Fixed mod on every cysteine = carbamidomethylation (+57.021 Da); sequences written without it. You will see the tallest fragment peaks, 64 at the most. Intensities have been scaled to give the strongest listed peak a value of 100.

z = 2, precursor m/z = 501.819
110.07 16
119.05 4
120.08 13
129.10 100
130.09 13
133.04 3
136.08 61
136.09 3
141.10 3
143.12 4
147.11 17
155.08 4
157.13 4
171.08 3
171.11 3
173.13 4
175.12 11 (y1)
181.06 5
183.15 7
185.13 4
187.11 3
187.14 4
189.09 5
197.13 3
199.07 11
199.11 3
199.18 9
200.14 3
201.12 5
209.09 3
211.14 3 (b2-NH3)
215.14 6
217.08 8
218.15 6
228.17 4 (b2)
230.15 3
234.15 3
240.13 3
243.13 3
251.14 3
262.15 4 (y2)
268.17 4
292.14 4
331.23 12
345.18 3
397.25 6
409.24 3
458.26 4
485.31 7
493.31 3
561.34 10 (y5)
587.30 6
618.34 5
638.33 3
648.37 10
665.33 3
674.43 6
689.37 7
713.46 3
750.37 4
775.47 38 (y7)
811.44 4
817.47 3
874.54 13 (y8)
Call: KVTLSVLSR (prob. 99%)
PTMs: none
Chemical formula: C44H83N13O13
Calculated mass: 1001.6233 Da
Matched intensity: 16%
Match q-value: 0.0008
From protein: Pirin (PIR, O00625)
Measured neutral mass: 1001.623 Da
Residues the ladder does not order: T3-L4, S5-L7

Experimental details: The sample was prepared from Homo sapiens. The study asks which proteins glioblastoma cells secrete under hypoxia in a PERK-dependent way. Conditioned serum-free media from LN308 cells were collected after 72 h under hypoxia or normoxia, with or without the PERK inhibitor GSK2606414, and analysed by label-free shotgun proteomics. Conditions of this sample: strain: LN308 glioblastoma cell line; material: conditioned medium (secretome); medium: serum-free DMEM; extract: ethanol-precipitated proteins, tryptic digest. The peptides result from digestion with trypsin. Recorded with HCD fragmentation (instrument: Q Exactive).